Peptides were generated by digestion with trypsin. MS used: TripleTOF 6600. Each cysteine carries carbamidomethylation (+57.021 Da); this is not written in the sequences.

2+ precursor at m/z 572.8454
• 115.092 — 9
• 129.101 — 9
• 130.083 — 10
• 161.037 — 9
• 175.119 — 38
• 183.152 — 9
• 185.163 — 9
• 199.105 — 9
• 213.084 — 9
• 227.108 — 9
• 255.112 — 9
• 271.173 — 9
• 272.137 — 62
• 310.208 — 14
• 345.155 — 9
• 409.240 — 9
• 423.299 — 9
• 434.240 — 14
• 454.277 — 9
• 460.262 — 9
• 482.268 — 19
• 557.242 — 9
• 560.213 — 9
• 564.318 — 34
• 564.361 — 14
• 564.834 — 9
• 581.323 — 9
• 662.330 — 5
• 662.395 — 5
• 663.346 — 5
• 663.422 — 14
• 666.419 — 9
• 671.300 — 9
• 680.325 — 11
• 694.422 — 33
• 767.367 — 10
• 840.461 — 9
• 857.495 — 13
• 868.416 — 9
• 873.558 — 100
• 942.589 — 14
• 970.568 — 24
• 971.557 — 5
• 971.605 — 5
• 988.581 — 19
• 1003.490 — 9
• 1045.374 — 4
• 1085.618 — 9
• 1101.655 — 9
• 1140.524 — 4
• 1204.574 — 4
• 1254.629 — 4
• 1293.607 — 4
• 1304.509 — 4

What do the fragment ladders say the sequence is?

A neutral mass of 1143.676 Da follows from the precursor at m/z 572.8454 with charge 2+.

y ions in order from the C-terminus, measured from water plus a proton (19.018):
y1 175.119: +156.101 = R
y ion 564.361: +389.242 = a stretch that the mass alone does not identify
y ion 663.422: +99.061 = V
y ion 873.558: +210.136 = a gap (could be L/I + P, in either order)
y ion 988.581: +115.023 = D
Spacing between the final y ion and MH+: 156.10 = R

Start at 1.007 (a proton) and follow the b series from the N-terminus:
b2 272.137: +271.130 = a gap (could be D + R, in either order)
b4 482.268: +210.131 = a gap (could be L/I + P, in either order)
b6 694.422: +212.154 = a gap (could be L/I + V, in either order)
b7 857.495: +163.073 = Y
b8 970.568: +113.073 = L/I
Last b -> MH+ - H2O (whole peptide): 156.10 = R

b 694.422 plus y 564.361 differs from the neutral mass plus two protons by 113.09 = L/I

Sequence with mass gaps: RD[210.131 Da]VLYLR. L = Leu or Ile.

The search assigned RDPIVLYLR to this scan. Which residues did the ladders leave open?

210.131 = PI (calculated 210.137)
The peptide's calculated mass is 1143.676 Da.

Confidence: confident
Assigned peaks:
y1	175.119
y4	564.361
y5	663.422
y7	873.558
y8	988.581
b2	272.137
b4	482.268
b6	694.422
b7	857.495
b8	970.568
y2-NH3	271.173
y3-NH3	434.240
y8-NH3	971.557
b2-NH3	255.112
b5-NH3	564.318
b7-NH3	840.461
a4	454.277
internal PIVL	423.299